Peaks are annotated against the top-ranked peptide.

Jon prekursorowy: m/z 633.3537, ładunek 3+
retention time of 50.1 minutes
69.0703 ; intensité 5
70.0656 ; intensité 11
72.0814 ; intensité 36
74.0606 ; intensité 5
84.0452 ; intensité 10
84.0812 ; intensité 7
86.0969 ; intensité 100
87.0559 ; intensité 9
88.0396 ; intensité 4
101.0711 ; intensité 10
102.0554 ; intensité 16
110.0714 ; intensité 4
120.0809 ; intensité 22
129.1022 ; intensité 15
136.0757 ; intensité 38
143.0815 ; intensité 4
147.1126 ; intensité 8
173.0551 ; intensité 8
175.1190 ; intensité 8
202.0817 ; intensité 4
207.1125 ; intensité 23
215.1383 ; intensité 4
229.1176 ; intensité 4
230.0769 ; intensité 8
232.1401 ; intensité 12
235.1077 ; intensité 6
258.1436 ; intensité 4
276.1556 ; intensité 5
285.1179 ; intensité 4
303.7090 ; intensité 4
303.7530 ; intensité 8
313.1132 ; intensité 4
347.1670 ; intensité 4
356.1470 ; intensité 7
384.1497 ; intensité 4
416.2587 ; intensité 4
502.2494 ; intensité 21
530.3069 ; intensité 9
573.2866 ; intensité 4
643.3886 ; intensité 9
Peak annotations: [(175.1190, "y1+"), (416.2587, "y3+"), (530.3069, "y4+"), (643.3886, "y5+"), (72.0814, "imm. V"), (84.0452, "imm. Q-NH3"), (84.0812, "imm. K-NH3"), (86.0969, "imm. L/I"), (87.0559, "imm. N"), (88.0396, "imm. D"), (101.0711, "imm. Q")]
Best match: SKDVVVAAQNSGVLNIQR
Confidence in the match: 60%
Neutral mass: 1897.039 Da

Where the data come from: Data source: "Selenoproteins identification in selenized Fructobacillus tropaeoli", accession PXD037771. organism=Fructobacillus tropaeoli. Experimental condition: strain: CRL 2034; material: cell-free extract; medium: MRSf; time: 24 h growth; extract: size-exclusion chromatography selenium peak fraction, trypsin digest. Protein digestion was performed with trypsin. Fragmentation was carried out by HCD, with Q Exactive HF as the instrument.